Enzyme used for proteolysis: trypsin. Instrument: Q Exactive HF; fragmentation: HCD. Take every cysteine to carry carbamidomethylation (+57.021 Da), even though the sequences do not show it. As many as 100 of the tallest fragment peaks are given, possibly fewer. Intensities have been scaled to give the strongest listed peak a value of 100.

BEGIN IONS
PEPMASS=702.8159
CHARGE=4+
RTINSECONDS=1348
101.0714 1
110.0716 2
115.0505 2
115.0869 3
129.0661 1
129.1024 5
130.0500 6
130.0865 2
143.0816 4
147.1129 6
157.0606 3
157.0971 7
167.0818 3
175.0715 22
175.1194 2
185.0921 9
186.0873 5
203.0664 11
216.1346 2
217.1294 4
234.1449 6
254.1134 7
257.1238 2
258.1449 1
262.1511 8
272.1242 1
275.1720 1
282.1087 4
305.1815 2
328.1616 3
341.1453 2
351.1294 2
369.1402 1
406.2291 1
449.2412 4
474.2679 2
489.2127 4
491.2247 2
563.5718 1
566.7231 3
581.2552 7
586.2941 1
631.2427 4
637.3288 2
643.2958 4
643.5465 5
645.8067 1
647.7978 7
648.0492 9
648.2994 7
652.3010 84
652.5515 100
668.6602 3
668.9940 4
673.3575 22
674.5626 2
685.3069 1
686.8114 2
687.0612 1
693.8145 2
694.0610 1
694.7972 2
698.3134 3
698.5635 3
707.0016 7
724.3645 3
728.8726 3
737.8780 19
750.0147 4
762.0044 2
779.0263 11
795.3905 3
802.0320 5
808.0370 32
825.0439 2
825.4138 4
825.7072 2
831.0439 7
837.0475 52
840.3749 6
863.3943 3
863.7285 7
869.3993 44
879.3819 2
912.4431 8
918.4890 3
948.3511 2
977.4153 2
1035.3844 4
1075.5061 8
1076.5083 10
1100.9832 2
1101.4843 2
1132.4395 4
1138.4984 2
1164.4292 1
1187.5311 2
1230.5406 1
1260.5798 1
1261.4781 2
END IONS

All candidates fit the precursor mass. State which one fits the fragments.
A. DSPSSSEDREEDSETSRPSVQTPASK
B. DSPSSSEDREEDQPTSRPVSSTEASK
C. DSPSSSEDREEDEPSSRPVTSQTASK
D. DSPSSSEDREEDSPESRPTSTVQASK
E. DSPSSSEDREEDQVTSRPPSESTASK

C, that is, DSPSSSEDREEDEPSSRPVTSQTASK. Series b and y, matched ions: 13 for A, 13 for B, 17 for C, 14 for D and 14 for E.

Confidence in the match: firm
Fragment matches:
ion	m/z
y(1) +K	147.1129
y(2) +S	234.1449
y(3) +A	305.1815
y(4) +T	406.2291
y(9)	918.4890
y(13)(2+)	673.3575
y(13)(3+)	449.2412
y(14)(2+) +E	737.8780
y(15)(2+) +D	795.3905
y(18)(3+) +REE	668.6602
y(19)(3+) +D	707.0016
y(20)(3+) +E	750.0147
y(21)(3+) +S	779.0263
y(22)(3+) +S	808.0370
y(23)(3+) +S	837.0475
y(24)(3+) +P	869.3993
y(24)(4+)	652.3010
b(2) +DS	203.0664
y(1)-H2O	129.1024
y(1)-NH3	130.0865
y(2)-H2O	216.1346
y(14)-H2O(2+)	728.8726
b(3)-H2O	282.1087
b(4)-H2O	369.1402
a(2)	175.0715
a(3)	272.1242
precursor-H2O(4+)	698.3134
precursor-NH3(4+)	698.5635
immonium Q	101.0714
y(24)(4+) iso1	652.5515
y(18)(3+) iso1	668.9940